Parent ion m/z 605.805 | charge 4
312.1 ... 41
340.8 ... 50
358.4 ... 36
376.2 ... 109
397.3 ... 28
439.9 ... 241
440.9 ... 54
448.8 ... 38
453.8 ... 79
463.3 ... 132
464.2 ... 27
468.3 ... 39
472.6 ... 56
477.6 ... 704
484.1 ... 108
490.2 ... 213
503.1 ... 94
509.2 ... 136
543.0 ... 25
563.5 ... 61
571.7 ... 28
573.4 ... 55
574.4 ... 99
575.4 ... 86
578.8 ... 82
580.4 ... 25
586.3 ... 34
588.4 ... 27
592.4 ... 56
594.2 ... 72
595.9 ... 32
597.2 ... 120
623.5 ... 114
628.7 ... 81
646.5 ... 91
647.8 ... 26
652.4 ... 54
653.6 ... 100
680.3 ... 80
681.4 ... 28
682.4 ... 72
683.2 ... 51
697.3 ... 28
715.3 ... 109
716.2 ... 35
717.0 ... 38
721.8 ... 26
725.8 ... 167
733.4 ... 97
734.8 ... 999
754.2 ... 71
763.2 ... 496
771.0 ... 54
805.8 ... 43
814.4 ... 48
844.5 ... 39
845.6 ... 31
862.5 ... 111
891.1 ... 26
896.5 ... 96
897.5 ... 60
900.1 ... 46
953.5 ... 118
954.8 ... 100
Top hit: (+229.16)-APTFSYGPDGNGFSLGC(+57.02)SK(+229.16)
Confidence: almost certain, 99%
Modified residues: a TMT 6/10/11-plex tag on the N-terminus, carbamidomethylation on C17 and a TMT 6/10/11-plex tag on K19
Molecular formula: C102[13C]8H164N24[15N]2O33S
Cleavages seen: 9 of 18
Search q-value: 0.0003
From protein: Palmitoyltransferase ZDHHC20 (ZDHHC20, Q5W0Z9)
Residues: 247-265
Organism: Homo sapiens
Observed mass: 2419.191 Da
Interpreted peaks: 734.8 y12²⁺; 477.6 b7²⁺; 763.2 y13²⁺; 463.3 y2; 953.5 b7; 623.5 y3; 376.2 y1; 715.3 b5-H2O; 574.4 b9-H2O²⁺; 733.4 b5; 896.5 b6; 646.5 b4; 628.7 y10²⁺; 680.3 y4; 897.5 b6 13C; 844.5 y14²⁺; 716.2 b5-H2O 13C; 681.4 y4 13C; 464.2 y2 13C

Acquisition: Organism: Homo sapiens. Sample details: material: cell line lysate. Enzyme used for proteolysis: trypsin. Run on Orbitrap Fusion, fragmented with CID. Low-resolution MS/MS; allow 0.5 m/z on fragment masses.